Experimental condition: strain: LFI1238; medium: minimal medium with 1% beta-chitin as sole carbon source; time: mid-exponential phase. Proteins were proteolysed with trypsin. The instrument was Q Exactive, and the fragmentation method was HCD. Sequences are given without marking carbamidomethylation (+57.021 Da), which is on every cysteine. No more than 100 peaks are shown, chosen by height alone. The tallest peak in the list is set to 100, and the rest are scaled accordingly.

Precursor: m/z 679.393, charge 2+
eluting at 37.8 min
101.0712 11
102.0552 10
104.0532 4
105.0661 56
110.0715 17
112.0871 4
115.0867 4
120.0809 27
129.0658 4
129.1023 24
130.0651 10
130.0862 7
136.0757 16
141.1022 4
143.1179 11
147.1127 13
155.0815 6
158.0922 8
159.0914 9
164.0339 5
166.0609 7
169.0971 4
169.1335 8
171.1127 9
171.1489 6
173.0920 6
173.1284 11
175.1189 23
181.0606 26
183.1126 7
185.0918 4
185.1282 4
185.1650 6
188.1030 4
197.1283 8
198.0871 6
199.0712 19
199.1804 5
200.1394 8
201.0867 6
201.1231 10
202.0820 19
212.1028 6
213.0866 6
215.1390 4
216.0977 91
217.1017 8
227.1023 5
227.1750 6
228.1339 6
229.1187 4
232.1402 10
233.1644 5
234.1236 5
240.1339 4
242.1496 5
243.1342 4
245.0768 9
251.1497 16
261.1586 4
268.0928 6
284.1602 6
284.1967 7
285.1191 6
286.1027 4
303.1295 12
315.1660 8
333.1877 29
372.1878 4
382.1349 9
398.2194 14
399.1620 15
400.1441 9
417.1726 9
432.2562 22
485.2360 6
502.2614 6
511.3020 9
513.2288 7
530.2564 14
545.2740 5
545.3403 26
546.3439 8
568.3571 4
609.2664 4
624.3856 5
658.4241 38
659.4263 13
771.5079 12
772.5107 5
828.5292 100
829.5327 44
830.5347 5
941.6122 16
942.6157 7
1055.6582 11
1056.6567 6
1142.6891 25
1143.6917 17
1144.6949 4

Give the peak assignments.
  175.12 y1 +R
  232.14 y2 +G
  333.19 y3 +T
  432.26 y4 +V
  545.34 y5 +L
  658.42 y6 +I
  771.51 y7 +I
  828.53 y8 +G
  941.61 y9 +I
  1055.66 y10 +N
  1142.69 y11 +S
  216.10 b2 +SQ
  303.13 b3 +S
  417.17 b4 +N
  530.26 b5 +I
  158.09 y1-17
  198.09 b2-18
  199.07 b2-17
  285.12 b3-18
  286.10 b3-17
  399.16 b4-18
  400.14 b4-17
  513.23 b5-17
  188.10 a2
  502.26 a5
  143.12 int(IG-28)
  171.11 int(IG)
  173.13 int(VT-28)
  183.11 int(VT-18)
  199.18 int(II-28)
  200.14 int(NI-28)
  201.12 int(VT)
  202.08 int(SN)
  227.18 int(II)
  228.13 int(NI)
  284.20 int(IGI)
  315.17 int(SNI)
  372.19 int(SNIG)
  101.07 imm Q
  112.09 imm R-17
  217.10 b2 isotope
  546.34 y5 isotope
  659.43 y6 isotope
  772.51 y7 isotope
  829.53 y8 isotope
  830.53 y8 2nd isotope
  942.62 y9 isotope
  1056.66 y10 isotope
  1143.69 y11 isotope
  1144.69 y11 2nd isotope

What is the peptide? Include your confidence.
  SQSNIGIILVTGR, 0.99

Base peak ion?
m/z 828.5292 corresponds to y8, i.e. the last 8 residues (GIILVTGR), charge 1+.

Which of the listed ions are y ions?
y1, y2, y3, y4, y5, y6, y7, y8, y9, y10 and y11.

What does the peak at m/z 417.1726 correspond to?
You are looking at b4 at m/z 417.1726, which corresponds to the first 4 residues (SQSN), charge 1+.

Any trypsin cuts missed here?
None present.